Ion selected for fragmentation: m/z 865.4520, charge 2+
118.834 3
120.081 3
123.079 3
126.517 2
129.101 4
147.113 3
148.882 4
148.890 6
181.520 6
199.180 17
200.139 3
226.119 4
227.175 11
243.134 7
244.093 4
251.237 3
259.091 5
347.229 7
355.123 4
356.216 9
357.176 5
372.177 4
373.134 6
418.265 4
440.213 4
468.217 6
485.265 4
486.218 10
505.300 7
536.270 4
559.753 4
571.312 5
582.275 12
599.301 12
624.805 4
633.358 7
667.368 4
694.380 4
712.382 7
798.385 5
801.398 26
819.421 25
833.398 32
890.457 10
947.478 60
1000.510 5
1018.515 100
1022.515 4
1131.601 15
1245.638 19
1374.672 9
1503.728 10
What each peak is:
147.11  y(1) +K
347.23  y(3) +SL
418.27  y(4) +A
505.30  y(5) +S
633.36  y(6) +Q
819.42  y(8) +GE
890.46  y(9) +A
947.48  y(10) +G
1018.52  y(11) +A
1131.60  y(12) +I
1245.64  y(13) +N
1374.67  y(14) +E
1503.73  y(15) +E
227.18  b(2) +IL
356.22  b(3) +E
485.27  b(4) +E
599.30  b(5) +N
712.38  b(6) +I
129.10  y(1)-H2O
801.40  y(8)-H2O
1000.51  y(11)-H2O
582.28  b(5)-NH3
694.38  b(6)-H2O
199.18  a(2)
571.31  a(5)
243.13  internal-LE
244.09  internal-EN
259.09  internal-EE
355.12  internal-EEN-H2O
357.18  internal-ENI
372.18  internal-LEE
373.13  internal-EEN
486.22  internal-LEEN
Proposed peptides:
1. ILEENIAGAGEQSASLK | 0.99
Mods: none
Precursor mass error: +0.0 ppm
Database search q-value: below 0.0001
Species: Pisum sativum

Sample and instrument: The sample under study is from Lathyrus oleraceus. Sample details: material: chloroplast membrane fraction; extract: sucrose gradient membrane fraction, in-gel tryptic digest. Proteins were subjected to digestion with trypsin. Spectra from Orbitrap Eclipse.